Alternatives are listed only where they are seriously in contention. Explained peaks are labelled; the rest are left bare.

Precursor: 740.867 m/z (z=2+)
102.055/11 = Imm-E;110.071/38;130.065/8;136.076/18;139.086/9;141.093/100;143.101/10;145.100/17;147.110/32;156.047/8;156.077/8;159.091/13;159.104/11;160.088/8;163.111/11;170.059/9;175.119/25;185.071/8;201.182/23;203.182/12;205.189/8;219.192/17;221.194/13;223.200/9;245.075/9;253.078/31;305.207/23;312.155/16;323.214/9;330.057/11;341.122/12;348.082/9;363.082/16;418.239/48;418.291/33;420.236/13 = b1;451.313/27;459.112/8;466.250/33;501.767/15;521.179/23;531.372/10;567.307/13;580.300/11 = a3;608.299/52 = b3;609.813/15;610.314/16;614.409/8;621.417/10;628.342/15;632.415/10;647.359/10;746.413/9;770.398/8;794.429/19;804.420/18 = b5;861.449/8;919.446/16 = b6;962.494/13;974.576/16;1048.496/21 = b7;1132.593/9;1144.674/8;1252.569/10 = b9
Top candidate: [iTRAQ8plex]-DGMPVDEFGLP
ID confidence: 0.75
Observed mass: 1479.719 Da

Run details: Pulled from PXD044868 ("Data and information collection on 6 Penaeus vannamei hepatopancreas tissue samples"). Sample: Penaeus vannamei. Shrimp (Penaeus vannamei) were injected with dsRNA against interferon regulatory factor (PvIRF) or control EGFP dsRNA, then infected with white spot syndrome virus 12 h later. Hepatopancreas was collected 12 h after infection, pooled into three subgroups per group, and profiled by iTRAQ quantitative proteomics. Sample conditions: material: hepatopancreas; treatment: white spot syndrome virus infection; time: 12 h post infection. Peptides were produced with trypsin as the protease. For these measurements the instrument was Q Exactive HF.